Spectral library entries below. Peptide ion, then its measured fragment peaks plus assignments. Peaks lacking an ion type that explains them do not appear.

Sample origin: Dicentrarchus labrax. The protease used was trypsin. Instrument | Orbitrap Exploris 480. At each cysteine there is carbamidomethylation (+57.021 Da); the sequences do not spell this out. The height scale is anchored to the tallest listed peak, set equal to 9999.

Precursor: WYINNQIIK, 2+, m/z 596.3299
m_z=129.102, y=8617, assignment=y1-H2O
m_z=130.086, y=4807, assignment=y1-NH3
m_z=136.076, y=7729, assignment=imm. Y
m_z=147.113, y=9999, assignment=y1
m_z=159.091, y=9242, assignment=imm. W
m_z=260.197, y=5566, assignment=y2
m_z=322.154, y=6406, assignment=a2
m_z=350.149, y=2103, assignment=b2
m_z=357.152, y=1349, assignment=NNQ internal
m_z=373.281, y=1888, assignment=y3
m_z=470.234, y=2435, assignment=INNQ internal
m_z=729.429, y=3491, assignment=y6
m_z=842.510, y=7050, assignment=y7
m_z=1005.572, y=4272, assignment=y8
Match probability: 99%

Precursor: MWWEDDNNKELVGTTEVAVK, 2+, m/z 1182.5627
m_z=129.102, y=3312, assignment=y1-H2O
m_z=130.086, y=1435, assignment=y1-NH3
m_z=147.113, y=4610, assignment=y1
m_z=159.092, y=4904, assignment=imm. W
m_z=246.181, y=3945, assignment=y2
m_z=290.132, y=5879, assignment=a2
m_z=317.218, y=6253, assignment=y3
m_z=318.127, y=9264, assignment=b2
m_z=416.287, y=3855, assignment=y4
m_z=504.205, y=3459, assignment=b3
m_z=633.248, y=1677, assignment=b4
m_z=646.382, y=1801, assignment=y6
m_z=804.448, y=9999, assignment=y8
m_z=901.405, y=1844, assignment=b15-H2O++
m_z=903.519, y=4296, assignment=y9
m_z=930.967, y=1502, assignment=y17++
m_z=966.419, y=1615, assignment=b16-NH3++
m_z=1016.613, y=3446, assignment=y10
m_z=1024.007, y=4571, assignment=y18++
m_z=1145.647, y=3884, assignment=y11
m_z=1173.563, y=2137, assignment=prec-H2O++
m_z=1273.747, y=2214, assignment=y12
m_z=1348.525, y=3022, assignment=b10
m_z=1387.780, y=1430, assignment=y13
m_z=1461.614, y=3737, assignment=b11
m_z=1501.831, y=1795, assignment=y14
m_z=1560.679, y=4782, assignment=b12
m_z=1616.846, y=1926, assignment=y15
m_z=1731.880, y=2498, assignment=y16
m_z=1860.927, y=1602, assignment=y17
Match probability: 99%